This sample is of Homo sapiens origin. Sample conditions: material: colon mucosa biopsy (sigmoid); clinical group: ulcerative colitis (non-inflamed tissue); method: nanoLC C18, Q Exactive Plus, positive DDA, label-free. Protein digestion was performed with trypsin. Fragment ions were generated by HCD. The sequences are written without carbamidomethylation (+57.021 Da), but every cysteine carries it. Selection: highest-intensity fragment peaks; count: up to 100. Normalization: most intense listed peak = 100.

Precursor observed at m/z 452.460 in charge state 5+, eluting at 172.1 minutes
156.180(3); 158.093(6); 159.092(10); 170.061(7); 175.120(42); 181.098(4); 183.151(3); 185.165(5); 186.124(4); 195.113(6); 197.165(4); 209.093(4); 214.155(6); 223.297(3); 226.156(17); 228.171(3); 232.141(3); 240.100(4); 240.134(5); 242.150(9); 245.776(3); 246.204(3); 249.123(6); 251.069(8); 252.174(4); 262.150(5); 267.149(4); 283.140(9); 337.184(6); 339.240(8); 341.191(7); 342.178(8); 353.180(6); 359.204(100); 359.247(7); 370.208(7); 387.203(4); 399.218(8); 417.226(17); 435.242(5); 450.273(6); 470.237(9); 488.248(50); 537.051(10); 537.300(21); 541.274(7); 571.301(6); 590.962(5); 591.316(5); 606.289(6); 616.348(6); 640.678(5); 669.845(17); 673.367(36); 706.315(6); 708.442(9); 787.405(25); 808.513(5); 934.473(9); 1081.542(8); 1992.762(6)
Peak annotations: 175.120 y1, 262.150 y2, 359.204 y3, 488.248 y4, 616.348 y5, 673.367 y6, 337.184 y6^2+, 787.405 y7, 934.473 y8, 1081.542 y9, 541.274 y9^2+, 669.845 y11^2+, 640.678 y16^3+, 339.240 b3, 708.442 b6, 158.093 y1-NH3, 341.191 y3-H2O, 342.178 y3-NH3, 470.237 y4-H2O, 183.151 a2, 186.124 internal GK, 214.155 internal IQ-CO, 226.156 internal PK, 228.171 internal VK, 242.150 internal IQ, 370.208 internal IQQ
Suggested sequence: IPKIQQLVKEFFNGKEPSR
How sure: firm
PTMs: none | Monoisotopic mass: 2257.2583 Da | Backbone bonds with an ion: 12 of 18 | Taxon: Homo sapiens | Residues the ladder does not order: I1-K3, I4-Q6, L7-V8, K9-E10